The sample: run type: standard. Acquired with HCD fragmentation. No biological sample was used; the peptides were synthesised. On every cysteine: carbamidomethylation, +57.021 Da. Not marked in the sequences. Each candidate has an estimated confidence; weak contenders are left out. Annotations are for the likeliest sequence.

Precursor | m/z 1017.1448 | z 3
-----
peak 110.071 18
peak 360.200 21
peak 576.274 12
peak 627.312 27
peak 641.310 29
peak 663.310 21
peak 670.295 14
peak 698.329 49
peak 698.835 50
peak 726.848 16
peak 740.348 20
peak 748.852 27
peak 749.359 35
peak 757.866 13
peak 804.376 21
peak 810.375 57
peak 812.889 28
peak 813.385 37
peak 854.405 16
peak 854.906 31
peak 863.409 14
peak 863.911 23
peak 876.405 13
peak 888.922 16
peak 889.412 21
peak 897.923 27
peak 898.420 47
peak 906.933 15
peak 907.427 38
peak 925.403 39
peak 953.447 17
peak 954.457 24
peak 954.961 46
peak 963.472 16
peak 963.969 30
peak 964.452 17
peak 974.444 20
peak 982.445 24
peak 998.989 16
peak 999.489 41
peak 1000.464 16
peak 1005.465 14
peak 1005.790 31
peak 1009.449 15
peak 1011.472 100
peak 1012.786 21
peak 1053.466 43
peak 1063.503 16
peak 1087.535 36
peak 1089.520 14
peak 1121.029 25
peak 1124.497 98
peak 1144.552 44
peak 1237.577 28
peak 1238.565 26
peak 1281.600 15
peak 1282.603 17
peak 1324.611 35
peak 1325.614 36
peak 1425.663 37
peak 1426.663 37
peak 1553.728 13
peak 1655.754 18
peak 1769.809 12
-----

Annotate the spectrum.
y3+ +QGR 360.200, y5+ +SE 576.274, y6+ +S 663.310, y7+ +F 810.375, y8+ +D 925.403, y9+ +Q 1053.466, y10+ +A 1124.497, y11+ +I 1237.577, y12+ +S 1324.611, y13+ +T 1425.663, y14+ +Q 1553.728, y17++ +HNT 953.447, b8+ 974.444, b9+ +L 1087.535, b10+ +G 1144.552, b11+ +H 1281.600, b11++ 641.310, b12++ +N 698.329, b13++ +T 748.852, b14++ +Q 812.889, b15++ +T 863.409, b16++ +S 906.933, b17++ +I 963.472, b18++ +A 998.989, y16-NH3++ 876.405, b13-NH3++ 740.348, b14-NH3++ 804.376, b15-H2O++ 854.405, b15-NH3++ 854.906, b16-H2O++ 897.923, b16-NH3++ 898.420, b17-H2O++ 954.457, b17-NH3++ 954.961, precursor-NH3+++ 1011.472, immonium H 110.071, b12++ isotope 698.835, b13++ isotope 749.359, b14++ isotope 813.385, b15++ isotope 863.911, b17++ isotope 963.969, b11+ isotope 1282.603, y12+ isotope 1325.614, y13+ isotope 1426.663

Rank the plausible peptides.
* LSNCRQNTLGHNTQTSIAQDFSSEQGR [very strong]

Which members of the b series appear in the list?
b8, b9, b10, b11, b12, b13, b14, b15, b16, b17 and b18.

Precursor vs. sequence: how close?
The m/z should be 1017.1429 in theory, so the error is +1.9 ppm.